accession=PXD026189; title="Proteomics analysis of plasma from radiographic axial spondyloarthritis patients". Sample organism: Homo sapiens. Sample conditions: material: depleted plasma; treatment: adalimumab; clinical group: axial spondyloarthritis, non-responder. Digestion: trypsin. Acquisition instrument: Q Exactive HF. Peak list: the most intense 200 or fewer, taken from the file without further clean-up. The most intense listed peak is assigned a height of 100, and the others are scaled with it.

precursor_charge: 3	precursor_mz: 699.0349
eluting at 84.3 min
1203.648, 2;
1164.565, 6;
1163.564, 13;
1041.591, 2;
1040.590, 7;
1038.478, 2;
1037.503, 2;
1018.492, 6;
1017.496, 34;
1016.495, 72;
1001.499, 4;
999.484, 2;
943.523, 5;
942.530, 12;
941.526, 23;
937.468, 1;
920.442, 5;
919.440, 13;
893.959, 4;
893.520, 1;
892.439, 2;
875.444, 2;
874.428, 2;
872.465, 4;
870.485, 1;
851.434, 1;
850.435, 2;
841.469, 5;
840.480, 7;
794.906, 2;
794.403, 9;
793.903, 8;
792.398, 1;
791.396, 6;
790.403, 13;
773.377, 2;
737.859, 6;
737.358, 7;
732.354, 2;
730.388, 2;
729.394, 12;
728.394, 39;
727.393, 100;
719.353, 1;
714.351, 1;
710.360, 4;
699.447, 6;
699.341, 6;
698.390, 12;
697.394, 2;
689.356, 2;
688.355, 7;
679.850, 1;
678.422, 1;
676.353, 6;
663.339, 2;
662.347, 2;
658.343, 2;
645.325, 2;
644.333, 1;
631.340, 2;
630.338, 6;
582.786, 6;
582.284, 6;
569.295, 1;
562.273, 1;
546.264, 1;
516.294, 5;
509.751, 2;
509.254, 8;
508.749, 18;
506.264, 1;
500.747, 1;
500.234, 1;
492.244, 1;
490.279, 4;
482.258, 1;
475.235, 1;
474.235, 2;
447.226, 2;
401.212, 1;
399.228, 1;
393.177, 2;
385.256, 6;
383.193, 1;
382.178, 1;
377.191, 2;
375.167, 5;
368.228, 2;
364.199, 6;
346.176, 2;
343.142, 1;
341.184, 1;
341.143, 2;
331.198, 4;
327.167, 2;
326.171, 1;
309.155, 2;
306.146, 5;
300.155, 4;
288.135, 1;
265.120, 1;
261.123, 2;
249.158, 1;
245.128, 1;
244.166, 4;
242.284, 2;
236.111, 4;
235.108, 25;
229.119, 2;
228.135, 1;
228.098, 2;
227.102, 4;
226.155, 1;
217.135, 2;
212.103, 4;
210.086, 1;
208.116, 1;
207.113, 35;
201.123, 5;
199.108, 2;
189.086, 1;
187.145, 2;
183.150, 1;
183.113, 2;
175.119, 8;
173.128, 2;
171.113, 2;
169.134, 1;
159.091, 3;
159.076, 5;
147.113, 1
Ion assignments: 727.393 y6, 728.394 y6 isotope, 941.526 y8, 729.394 y6 2nd isotope, 942.530 y8 isotope, 175.119 y1, 840.480 y7, 1040.590 y9, 364.199 y6^2+, 791.396 b8, 630.338 y5, 385.256 y3, 159.076 b2, 375.167 b4-H2O, 306.146 b3, 516.294 y4, 710.360 y6-NH3, 300.155 int(GLE), 474.235 b5-H2O, 368.228 y3-NH3, 773.377 b8-H2O, 1041.591 y9 isotope, 892.439 b9, 874.428 b9-H2O, 1203.648 y10, 631.340 y5 isotope, 393.177 b4, 662.347 b7, 1037.503 b10-H2O, 792.398 b8 isotope, 343.142 int(PNM), 644.333 b7-H2O, 475.235 b5-H2O isotope, 288.135 b3-H2O, 492.244 b5
Interpretation: SAFSVGLETYVTIPNMPIR (99%)
Monoisotopic mass: 2094.0820 Da | Precursor mass error: +0.4 ppm | Share of listed intensity explained: 38% | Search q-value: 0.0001 | Protein: Adiponectin (ADIPOQ, Q15848) | Residues: 113-131 | Species: Homo sapiens | Precursor neutral mass: 2094.083 Da | Residues the ladder does not order: S1-A2, G6-L7, P17-I18